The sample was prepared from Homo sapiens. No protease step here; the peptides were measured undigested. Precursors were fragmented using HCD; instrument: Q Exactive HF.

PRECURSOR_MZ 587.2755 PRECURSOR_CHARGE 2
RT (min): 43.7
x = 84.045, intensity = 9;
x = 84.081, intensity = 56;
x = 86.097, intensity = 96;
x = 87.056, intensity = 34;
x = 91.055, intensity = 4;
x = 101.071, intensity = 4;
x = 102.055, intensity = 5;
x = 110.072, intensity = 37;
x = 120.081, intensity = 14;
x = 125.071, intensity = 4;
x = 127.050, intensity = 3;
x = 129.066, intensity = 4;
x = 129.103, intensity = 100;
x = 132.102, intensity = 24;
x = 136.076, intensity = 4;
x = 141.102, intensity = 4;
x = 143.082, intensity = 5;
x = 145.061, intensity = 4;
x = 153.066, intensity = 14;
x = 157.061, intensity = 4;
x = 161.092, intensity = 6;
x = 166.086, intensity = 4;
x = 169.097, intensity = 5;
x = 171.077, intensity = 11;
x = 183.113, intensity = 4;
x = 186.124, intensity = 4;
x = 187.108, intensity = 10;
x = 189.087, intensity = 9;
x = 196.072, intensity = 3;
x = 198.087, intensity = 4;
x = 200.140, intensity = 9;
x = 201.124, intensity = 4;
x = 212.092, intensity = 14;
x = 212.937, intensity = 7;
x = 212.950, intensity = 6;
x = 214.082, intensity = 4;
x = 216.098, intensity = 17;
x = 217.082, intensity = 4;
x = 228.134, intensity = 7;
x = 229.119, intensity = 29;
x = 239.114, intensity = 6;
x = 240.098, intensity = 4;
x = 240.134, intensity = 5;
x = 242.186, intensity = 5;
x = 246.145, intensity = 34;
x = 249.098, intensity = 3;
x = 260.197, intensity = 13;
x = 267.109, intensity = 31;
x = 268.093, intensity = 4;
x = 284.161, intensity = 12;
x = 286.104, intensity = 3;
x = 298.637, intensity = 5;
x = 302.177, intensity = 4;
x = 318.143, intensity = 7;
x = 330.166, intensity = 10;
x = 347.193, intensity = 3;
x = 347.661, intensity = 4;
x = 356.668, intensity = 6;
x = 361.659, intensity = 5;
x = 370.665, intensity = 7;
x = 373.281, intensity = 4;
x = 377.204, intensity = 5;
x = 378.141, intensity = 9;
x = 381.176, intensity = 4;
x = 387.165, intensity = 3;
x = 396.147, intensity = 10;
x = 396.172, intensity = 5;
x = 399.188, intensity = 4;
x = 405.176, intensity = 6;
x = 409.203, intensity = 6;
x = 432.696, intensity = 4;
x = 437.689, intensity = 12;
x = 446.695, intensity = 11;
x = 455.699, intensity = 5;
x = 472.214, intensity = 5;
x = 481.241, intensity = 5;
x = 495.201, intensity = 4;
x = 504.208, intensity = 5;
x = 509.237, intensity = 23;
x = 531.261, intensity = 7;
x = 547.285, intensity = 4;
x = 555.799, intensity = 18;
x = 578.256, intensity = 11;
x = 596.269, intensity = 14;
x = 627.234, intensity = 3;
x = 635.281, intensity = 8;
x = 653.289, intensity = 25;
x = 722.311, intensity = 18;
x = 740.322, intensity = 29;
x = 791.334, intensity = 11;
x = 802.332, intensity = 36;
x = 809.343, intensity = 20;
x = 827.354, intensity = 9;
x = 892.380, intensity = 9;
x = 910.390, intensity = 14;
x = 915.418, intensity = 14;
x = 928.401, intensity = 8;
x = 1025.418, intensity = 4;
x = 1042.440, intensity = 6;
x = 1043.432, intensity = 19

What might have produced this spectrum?
HEELSGSSTNL (secure)

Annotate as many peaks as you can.
immonium E-H2O at 84.05, immonium L/I at 86.10, immonium N at 87.06, immonium E at 102.06, immonium H at 110.07, int(SG-H2O) at 127.05, y1 at 132.10, int(SG) at 145.06, int(ST-CO) at 161.09, int(ST-H2O) at 171.08, int(LS-H2O) at 183.11, int(ST) at 189.09, int(TN-H2O) at 198.09, int(LS) at 201.12, int(TN) at 216.10, y2-H2O at 228.13, y2-NH3 at 229.12, a2 at 239.11, y2 at 246.15, b2-H2O at 249.10, b2 at 267.11, b5 2+ at 298.64, b6-H2O 2+ at 318.14, y3-NH3 at 330.17, y3 at 347.19, b7-H2O 2+ at 361.66, b7 2+ at 370.67, b3-H2O at 378.14, b8-H2O 2+ at 405.18, b9-H2O 2+ at 455.70, a4 at 481.24, b4 at 509.24, b5 at 596.27, b6-H2O at 635.28, b6 at 653.29, b7-H2O at 722.31, b7 at 740.32, b8-H2O at 809.34, b8 at 827.35, b9-H2O at 910.39, b9 at 928.40, b10-NH3 at 1025.42, b10 at 1042.44

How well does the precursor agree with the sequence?
Using the theoretical m/z of 587.2727, one obtains an error of +4.7 ppm.